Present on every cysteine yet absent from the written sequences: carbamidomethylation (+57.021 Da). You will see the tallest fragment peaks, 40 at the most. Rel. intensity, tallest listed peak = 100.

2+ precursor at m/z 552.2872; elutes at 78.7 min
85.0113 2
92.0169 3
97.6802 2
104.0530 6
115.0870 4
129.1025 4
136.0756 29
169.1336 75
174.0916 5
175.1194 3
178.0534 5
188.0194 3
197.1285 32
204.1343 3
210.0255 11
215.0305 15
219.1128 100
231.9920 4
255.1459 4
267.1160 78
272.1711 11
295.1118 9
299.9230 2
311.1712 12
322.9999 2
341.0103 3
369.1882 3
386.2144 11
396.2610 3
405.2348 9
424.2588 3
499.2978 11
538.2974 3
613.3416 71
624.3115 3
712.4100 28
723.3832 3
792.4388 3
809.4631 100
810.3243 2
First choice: YMPVNINPR
P(correct): 99%
Mods: none | Formula: C49H78N14O13S | Calculated mass: 1102.5593 Da | Explained intensity: 74% | From protein: Uncharacterized protein (LtaPh_3120600, A0A640KP81) | Location: 120-128 | Species: Leishmania tarentolae | Precursor neutral mass: 1102.560 Da
Fragment matches:
104.0530	M immonium
136.0756	Y immonium
169.1336	internal PV-CO
175.1194	y1+
197.1285	internal PV
255.1459	y2-NH3+
267.1160	a2+
272.1711	y2+
295.1118	b2+
311.1712	internal PVN
369.1882	y3-NH3+
386.2144	y3+
405.2348	y7++
424.2588	internal PVNI
499.2978	y4+
538.2974	internal PVNIN
613.3416	y5+
712.4100	y6+
792.4388	y7-NH3+
809.4631	y7+

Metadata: Organisms in this study: Leishmania tarentolae and Trypanosoma cruzi cruzi. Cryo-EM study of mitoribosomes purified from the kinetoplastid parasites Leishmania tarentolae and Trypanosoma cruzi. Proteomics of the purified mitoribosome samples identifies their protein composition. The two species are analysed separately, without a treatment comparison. The peptides come from proteins digested with trypsin. Acquisition instrument: Q Exactive.